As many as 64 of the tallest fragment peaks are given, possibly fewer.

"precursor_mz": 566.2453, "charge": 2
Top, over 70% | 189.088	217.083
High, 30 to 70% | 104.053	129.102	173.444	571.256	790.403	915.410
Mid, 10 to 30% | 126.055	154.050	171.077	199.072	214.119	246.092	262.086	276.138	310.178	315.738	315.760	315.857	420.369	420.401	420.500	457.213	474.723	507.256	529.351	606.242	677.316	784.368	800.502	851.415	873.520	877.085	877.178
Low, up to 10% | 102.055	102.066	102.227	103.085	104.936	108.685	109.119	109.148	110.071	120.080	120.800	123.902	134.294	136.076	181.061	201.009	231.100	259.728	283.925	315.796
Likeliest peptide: SEMNVNM(ox)KY, confident
Mods: oxidation on M7
Formula: C46H74N12O17S2
Theoretical neutral mass: 1130.4736 Da
Backbone bonds with an ion: 5 of 8
Source protein: Hepatocyte growth factor receptor (MET, P08581)
Protein's organism: Homo sapiens
Precursor neutral mass: 1130.476 Da
Labelled peaks:
310.178: y2
457.213: y3
571.256: y4
784.368: y6
915.410: y7
217.083: b2
507.256: y4-CH4SO
851.415: y7-CH4SO
199.072: b2-H2O
189.088: a2
102.055: immonium E
104.053: immonium M
136.076: immonium Y

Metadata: The sample comes from Homo sapiens. The peptides were analyzed without enzymatic digestion. Acquisition was done on Orbitrap Fusion.